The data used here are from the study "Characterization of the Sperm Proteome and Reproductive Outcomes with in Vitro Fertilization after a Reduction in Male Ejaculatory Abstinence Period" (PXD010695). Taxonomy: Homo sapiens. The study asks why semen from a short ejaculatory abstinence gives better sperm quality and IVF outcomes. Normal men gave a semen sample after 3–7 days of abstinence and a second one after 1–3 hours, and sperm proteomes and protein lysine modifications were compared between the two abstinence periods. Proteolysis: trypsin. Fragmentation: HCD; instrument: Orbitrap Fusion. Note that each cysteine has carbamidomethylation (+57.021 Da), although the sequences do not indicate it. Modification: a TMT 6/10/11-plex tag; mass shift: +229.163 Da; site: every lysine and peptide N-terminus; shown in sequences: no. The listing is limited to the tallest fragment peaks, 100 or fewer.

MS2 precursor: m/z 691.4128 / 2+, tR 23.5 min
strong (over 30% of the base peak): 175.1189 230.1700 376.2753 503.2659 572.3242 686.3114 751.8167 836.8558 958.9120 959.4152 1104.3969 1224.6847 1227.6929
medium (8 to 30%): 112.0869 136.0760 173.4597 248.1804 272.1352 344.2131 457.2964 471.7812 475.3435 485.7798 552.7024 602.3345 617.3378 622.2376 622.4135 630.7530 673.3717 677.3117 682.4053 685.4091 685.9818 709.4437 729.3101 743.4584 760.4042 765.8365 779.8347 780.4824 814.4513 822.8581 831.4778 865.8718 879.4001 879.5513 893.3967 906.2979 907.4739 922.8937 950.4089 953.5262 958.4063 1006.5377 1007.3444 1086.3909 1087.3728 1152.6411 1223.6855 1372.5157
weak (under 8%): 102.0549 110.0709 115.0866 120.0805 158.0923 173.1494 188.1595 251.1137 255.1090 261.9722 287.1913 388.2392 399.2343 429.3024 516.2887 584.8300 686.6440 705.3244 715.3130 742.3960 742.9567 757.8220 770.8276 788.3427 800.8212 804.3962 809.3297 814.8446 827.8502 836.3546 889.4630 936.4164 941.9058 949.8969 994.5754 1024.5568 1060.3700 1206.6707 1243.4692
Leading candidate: GTDVASFVK, probability 90%
Mods: only the fixed ones; Monoisotopic mass: 1380.8019 Da; Error: +6.6 ppm; Matched intensity: 19%; Bonds covered: 8 of 8; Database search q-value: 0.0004; Protein match: Dual specificity mitogen-activated protein kinase kinase 6 (MAP2K6, P52564); Position in protein: 321-329; Protein's organism: Homo sapiens
Marked peaks:
- immonium F, 120.0805
- intact tag, 230.1700
- b1, 287.1913
- y1, 376.2753
- b2, 388.2392
- y2, 475.3435
- b3, 503.2659
- b4, 602.3345
- y3, 622.4135
- b5, 673.3717
- parent-H2O++, 682.4053
- y4, 709.4437
- b6-H2O, 742.3960
- b6, 760.4042
- y5, 780.4824
- y6, 879.5513
- b7-H2O, 889.4630
- b7, 907.4739
- y7, 994.5754
- b8, 1006.5377